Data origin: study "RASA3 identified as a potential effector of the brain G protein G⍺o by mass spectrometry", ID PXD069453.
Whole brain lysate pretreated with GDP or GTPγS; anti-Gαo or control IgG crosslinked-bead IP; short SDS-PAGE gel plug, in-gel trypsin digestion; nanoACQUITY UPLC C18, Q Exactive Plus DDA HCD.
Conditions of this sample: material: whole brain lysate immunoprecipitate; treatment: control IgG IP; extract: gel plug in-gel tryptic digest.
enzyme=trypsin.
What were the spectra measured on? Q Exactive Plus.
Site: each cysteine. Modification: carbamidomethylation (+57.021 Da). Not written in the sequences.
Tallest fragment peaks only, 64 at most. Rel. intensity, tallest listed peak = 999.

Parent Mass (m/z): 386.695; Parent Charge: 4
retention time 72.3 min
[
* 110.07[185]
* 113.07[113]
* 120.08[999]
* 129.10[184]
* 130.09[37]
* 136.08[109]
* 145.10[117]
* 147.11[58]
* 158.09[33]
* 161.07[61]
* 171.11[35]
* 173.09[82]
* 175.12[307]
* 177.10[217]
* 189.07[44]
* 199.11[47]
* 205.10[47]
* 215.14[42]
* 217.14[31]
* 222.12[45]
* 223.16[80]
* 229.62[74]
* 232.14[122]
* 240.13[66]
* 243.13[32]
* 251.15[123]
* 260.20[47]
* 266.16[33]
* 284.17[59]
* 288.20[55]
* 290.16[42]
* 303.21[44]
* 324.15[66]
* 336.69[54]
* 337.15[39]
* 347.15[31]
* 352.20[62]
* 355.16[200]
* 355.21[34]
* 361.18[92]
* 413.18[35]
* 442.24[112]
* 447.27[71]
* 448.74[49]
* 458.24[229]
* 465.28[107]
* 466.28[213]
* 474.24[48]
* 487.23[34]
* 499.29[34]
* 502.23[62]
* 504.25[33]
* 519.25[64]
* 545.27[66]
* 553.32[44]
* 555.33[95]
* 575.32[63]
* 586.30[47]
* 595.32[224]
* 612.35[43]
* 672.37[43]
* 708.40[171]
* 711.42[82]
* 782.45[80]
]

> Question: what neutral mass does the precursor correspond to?
The value is 1542.751 Da, the product of (m/z − 1.00728) and 4.

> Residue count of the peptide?
Length: 12 residues.

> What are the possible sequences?
EKDFQGMLEYKR
Estimated confidence: 99%

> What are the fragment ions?
175.12 -> y1, 303.21 -> y2, 466.28 -> y3, 595.32 -> y4, 708.40 -> y5, 448.74 -> y7^2, 586.30 -> y9^2, 158.09 -> y1-17, 504.25 -> y8-17^2, 240.13 -> b2-18, 355.16 -> b3-18, 502.23 -> b4-18, 161.07 -> internal GM-28, 189.07 -> internal GM, 215.14 -> internal LE-28, 243.13 -> internal LE, 519.25 -> internal KDFQ, 120.08 -> imm F, 136.08 -> imm Y